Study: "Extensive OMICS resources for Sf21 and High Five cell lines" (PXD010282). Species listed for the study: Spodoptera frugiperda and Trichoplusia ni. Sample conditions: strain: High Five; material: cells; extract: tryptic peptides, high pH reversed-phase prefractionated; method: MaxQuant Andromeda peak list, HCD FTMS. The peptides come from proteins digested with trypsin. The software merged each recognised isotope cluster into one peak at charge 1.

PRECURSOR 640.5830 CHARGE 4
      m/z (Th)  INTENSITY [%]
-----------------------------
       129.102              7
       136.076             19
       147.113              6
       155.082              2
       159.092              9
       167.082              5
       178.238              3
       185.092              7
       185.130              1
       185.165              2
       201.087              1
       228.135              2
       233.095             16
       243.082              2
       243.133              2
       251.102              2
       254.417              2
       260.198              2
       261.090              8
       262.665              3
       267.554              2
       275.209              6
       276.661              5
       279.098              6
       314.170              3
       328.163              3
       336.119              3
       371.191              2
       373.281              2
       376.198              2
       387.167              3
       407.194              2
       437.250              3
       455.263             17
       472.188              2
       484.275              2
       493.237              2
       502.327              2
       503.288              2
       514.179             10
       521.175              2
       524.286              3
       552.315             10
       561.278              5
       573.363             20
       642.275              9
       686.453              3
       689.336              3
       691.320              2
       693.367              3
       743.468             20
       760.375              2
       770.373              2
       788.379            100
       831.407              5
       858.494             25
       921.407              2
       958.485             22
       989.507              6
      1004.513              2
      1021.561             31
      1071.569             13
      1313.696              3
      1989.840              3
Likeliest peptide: KQPTPPPDQWAEILGIPGEDDKK (90%)
Modifications: none
Monoisotopic mass: 2558.3017 Da
Intensity explained: 52%
Bond coverage: 10 of 22
Source protein: Transcription elongation regulator 1 isoform X4 (LOC113507925, A0A7E5X1Y2)
Order taken from the database: K1-T4, P6-Q9, W10-A11, E12-I13, G15-I16, G18-D21
Annotated peaks:
788.38  y7
958.49  y9
455.26  b4
1071.57  y10
514.18  internal-PGEDD
552.32  b5
159.09  Imm-W
642.28  internal-PGEDDK
129.10  y1-H2O
275.21  y2
147.11  y1
989.51  b9
276.66  b5^2
437.25  b4-H2O
1313.70  y12
387.17  internal-WAE
314.17  internal-AEI
691.32  y6
407.19  internal-PPPD
1004.51  y18^2
770.37  y7-H2O
228.14  b4^2
243.13  internal-EI
155.08  internal-PG
201.09  internal-AE